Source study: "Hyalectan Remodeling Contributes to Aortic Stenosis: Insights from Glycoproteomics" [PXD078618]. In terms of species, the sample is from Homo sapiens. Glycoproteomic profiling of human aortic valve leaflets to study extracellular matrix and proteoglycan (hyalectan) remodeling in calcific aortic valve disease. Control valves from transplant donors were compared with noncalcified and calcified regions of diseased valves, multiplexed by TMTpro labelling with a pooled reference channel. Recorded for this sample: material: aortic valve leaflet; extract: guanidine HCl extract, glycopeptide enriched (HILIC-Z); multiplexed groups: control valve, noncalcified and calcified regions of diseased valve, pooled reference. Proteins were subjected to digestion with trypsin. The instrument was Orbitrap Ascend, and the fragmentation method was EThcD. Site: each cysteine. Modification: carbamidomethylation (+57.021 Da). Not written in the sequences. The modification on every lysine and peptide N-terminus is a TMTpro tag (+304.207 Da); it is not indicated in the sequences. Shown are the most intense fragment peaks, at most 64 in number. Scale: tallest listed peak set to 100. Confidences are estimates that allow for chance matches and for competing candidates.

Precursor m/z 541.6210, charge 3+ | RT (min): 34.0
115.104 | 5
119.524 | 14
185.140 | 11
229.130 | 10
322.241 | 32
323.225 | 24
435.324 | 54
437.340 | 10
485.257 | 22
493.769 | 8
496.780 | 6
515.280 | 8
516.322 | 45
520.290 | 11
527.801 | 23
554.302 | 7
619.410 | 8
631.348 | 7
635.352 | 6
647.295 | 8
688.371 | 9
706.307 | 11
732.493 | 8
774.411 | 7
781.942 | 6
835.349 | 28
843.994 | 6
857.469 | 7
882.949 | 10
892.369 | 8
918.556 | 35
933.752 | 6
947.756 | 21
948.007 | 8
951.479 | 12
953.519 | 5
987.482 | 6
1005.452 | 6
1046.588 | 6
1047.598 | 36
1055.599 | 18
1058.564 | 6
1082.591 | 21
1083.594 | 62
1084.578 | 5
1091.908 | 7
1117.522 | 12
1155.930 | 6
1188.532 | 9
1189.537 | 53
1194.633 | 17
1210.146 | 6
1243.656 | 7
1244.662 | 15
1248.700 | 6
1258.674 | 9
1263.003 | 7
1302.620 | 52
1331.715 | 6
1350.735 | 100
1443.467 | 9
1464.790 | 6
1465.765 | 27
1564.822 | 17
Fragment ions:
| m/z | ion |
|---|---|
| 706.307 | z5 |
| 835.349 | z6 |
| 892.369 | z7 |
| 1005.452 | z8 |
| 1189.537 | z10 |
| 435.324 | c1 |
| 619.410 | c3 |
| 732.493 | c4 |
| 918.556 | c6 |
| 1047.598 | c7 |
| 1194.633 | c8 |
| 1350.735 | c9 |
| 1465.765 | c10 |
| 1188.532 | y10-NH3 |
| 1046.588 | c7-H |
| 520.290 | precursor-CH4SO+++ |
Call: LSPLGEEM[+15.9949]RDR, probability 99%
Calculated monoisotopic mass: 1621.8418 Da
Precursor error: -0.4 ppm
Bond coverage: 9 of 10
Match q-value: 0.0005
Protein match: Apolipoprotein A-I (APOA1, P02647)
Taxon: Homo sapiens
Observed mass: 1621.841 Da
Order not fixed by the main ion series: S2-P3